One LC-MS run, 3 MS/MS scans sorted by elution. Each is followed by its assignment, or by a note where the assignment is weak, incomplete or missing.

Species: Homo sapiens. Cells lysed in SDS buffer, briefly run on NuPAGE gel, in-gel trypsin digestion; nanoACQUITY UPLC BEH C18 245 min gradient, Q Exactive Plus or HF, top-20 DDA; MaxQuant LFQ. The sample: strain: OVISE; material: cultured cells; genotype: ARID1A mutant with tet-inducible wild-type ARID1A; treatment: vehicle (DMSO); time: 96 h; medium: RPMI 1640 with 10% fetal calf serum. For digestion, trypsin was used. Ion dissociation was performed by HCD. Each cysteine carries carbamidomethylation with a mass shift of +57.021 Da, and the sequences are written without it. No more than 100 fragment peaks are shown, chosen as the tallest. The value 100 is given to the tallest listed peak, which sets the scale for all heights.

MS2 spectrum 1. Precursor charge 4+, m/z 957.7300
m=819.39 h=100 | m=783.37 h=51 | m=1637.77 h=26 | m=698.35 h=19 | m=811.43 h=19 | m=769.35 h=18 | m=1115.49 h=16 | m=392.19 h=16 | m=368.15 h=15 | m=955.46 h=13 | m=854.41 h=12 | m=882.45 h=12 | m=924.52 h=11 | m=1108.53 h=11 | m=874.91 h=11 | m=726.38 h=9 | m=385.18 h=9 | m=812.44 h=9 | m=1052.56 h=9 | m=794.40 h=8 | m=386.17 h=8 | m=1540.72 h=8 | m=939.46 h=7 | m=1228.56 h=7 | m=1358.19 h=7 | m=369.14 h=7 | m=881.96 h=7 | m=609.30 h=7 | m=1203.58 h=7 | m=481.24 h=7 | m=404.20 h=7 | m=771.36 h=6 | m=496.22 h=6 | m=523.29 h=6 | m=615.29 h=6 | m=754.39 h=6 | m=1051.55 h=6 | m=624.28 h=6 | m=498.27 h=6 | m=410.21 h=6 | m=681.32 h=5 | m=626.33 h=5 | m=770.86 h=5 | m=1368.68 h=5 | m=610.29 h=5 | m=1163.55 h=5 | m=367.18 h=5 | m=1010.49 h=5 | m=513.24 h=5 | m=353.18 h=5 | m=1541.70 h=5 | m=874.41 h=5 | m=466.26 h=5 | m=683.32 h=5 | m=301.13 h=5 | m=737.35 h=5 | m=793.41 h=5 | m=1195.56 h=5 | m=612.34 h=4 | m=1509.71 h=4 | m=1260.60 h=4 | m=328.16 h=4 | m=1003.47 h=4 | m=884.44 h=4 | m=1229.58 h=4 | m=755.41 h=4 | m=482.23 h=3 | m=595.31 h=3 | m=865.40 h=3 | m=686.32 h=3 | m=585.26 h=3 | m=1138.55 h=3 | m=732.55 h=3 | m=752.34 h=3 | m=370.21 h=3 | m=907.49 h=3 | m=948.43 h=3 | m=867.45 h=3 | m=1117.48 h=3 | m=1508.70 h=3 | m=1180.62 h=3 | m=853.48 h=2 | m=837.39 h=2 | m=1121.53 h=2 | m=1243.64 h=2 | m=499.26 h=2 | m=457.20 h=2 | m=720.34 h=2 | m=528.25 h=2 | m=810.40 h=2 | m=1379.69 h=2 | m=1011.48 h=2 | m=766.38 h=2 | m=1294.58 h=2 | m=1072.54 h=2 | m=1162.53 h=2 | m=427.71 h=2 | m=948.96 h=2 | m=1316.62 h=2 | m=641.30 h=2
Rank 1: AQQEQLLLQKQLQ(deam)QQQQQPPSQLCTAPASSHER
Chance of being right: 0.20
Not ruled out: AQQEQLLLQKQLQQQ(deam)QQQPPSQLCTAPASSHER [0.20]; AQQEQLLLQKQLQQ(deam)QQQQPPSQLCTAPASSHER [0.20]; AQQEQLLLQKQLQQQQQQPPSQLCTAPASSHER at M+1 [0.15]
Precursor neutral mass: 3826.891 Da
Ions assigned for the leading candidate: 819.39 -> y15++ | 783.37 -> y7+ | 1637.77 -> y15+ | 698.35 -> b6+ | 811.43 -> b7+ | 1115.49 -> y10+ | 392.19 -> y7++ | 368.15 -> internal QQE-H2O | 955.46 -> y9+ | 854.41 -> y8+ | 924.52 -> b8+ | 874.91 -> y16-NH3++ | 385.18 -> internal QQQ | 794.40 -> b7-NH3+ | 386.17 -> internal QQE | 1540.72 -> y14+ | 1228.56 -> y11+ | 771.36 -> y14++ M+1 | 523.29 -> internal PPSQL | 615.29 -> y5+ | 410.21 -> internal QPPS | 681.32 -> b6-NH3+ | 770.86 -> y14++ | 513.24 -> internal QQQQ | 874.41 -> y16-H2O++ | 683.32 -> internal PPSQLC | 1195.56 -> y21-NH3++ | 1260.60 -> y22++ | 328.16 -> b3+ | 686.32 -> y6+ | 585.26 -> b5+ | 907.49 -> b8-NH3+ | 837.39 -> y8-NH3+ | 457.20 -> b4+ | 528.25 -> y4+ | 1011.48 -> y18++ | 427.71 -> y8++

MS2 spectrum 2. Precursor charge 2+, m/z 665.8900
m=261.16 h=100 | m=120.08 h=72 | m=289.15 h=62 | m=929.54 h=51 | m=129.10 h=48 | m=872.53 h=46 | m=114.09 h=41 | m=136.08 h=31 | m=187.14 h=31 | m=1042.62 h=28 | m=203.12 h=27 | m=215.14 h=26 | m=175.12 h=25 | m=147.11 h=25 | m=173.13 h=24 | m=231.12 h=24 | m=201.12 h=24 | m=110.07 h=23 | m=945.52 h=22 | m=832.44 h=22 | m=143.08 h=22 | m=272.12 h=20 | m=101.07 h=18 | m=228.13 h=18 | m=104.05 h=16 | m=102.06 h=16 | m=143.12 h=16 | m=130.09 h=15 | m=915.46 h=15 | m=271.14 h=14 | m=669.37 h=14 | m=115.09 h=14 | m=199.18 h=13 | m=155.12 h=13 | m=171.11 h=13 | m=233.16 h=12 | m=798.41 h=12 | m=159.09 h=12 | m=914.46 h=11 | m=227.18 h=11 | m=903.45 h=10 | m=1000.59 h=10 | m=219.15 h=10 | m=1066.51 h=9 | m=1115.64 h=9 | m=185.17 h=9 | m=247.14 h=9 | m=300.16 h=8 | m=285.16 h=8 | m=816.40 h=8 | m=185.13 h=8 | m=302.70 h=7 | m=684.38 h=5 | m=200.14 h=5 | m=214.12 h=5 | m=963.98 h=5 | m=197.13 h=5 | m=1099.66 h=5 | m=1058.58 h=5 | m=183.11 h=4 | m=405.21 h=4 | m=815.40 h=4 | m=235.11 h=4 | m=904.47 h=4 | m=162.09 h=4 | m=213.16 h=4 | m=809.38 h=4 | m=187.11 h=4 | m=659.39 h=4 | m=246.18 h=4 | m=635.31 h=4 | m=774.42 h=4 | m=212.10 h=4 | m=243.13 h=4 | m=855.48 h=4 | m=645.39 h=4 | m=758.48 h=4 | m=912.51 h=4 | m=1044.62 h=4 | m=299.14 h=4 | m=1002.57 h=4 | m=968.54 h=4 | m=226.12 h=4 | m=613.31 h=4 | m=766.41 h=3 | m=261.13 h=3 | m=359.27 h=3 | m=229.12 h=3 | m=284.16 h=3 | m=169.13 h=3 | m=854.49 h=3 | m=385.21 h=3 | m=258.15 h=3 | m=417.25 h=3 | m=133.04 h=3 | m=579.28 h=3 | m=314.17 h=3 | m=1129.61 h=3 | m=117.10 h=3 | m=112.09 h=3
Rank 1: (ac)-VFIGNLNTALVK
Chance of being right: 0.75
Not ruled out: (ac)-VFIGNLNTAIVK [0.20]
Precursor neutral mass: 1329.765 Da
Ions assigned for the leading candidate: 261.16 -> a2+ | 120.08 -> Imm-F | 289.15 -> b2+ | 929.54 -> y9+ | 129.10 -> y1-H2O+ | 114.09 -> a1+ | 1042.62 -> y10+ | 147.11 -> y1+ | 130.09 -> y1-NH3+ | 271.14 -> b2-H2O+ | 669.37 -> b6-NH3+ | 246.18 -> y2+ | 855.48 -> y8-NH3+ | 645.39 -> y6+ | 758.48 -> y7+ | 912.51 -> y9-NH3+ | 359.27 -> y3+

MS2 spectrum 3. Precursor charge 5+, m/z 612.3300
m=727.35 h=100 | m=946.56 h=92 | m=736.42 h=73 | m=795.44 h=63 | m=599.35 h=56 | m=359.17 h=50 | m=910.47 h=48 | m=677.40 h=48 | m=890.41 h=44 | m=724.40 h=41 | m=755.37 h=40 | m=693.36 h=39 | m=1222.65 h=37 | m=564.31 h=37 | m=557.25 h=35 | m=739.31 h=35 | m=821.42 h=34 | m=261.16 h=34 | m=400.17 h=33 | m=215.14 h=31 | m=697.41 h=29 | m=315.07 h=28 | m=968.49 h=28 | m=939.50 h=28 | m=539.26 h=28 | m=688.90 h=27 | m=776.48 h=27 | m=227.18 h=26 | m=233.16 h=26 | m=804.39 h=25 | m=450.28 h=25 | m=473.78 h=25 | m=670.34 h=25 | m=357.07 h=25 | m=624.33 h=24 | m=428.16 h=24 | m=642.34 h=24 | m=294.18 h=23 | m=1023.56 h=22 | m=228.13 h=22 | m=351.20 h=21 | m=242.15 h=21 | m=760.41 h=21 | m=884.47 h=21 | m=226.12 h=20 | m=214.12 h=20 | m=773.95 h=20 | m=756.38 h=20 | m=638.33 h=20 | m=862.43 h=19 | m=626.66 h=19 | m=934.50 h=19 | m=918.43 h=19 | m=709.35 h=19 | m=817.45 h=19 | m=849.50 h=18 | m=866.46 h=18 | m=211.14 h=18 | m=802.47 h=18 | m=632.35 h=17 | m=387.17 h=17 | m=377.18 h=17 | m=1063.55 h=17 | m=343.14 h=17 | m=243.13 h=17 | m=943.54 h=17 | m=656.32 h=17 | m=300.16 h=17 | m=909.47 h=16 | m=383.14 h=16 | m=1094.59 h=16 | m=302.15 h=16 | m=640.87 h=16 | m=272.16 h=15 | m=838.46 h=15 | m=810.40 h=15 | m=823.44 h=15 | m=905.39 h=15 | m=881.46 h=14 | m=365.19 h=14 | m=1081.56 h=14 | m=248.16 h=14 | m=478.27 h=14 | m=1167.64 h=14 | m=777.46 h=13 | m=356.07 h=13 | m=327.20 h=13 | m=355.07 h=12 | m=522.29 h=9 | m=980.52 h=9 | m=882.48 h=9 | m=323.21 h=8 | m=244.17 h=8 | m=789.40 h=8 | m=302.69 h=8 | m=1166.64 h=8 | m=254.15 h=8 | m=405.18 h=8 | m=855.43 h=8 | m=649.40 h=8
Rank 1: EAGFPPGVVNIVPGFGPTVGAAISSHPQINK
Chance of being right: 0.99
Molecular formula: C140H217N37O40
Calculated mass: 3056.6084 Da
Intensity explained: 29%
Protein match: Retinaldehyde dehydrogenase 3 (ALDH1A3, P47895)
Precursor neutral mass: 3056.614 Da
Order not shown by the fragments: E1-F4, P5-G7, V9-N10, P13-G16, P17-V19, G20-A21, P27-I29, N30-K31
Ions assigned: 736.42 -> y6+ | 599.35 -> y5+ | 359.17 -> internal PGFG | 910.47 -> y8+ | 755.37 -> b8+ | 1222.65 -> y12+ | 564.31 -> internal PPGVVN | 261.16 -> y2+ | 968.49 -> b10+ | 939.50 -> y19++ | 1023.56 -> y9+ | 228.13 -> internal VGA | 351.20 -> internal PPGV | 760.41 -> y15++ | 626.66 -> y19+++ | 387.17 -> b4-H2O+ | 377.18 -> a4+ | 1063.55 -> b11-H2O+ | 656.32 -> b7+ | 1094.59 -> y10+ | 302.15 -> internal GFP | 823.44 -> y7+ | 1081.56 -> b11+ | 327.20 -> internal VNI | 980.52 -> y20-NH3++ | 254.15 -> internal PGV | 405.18 -> b4+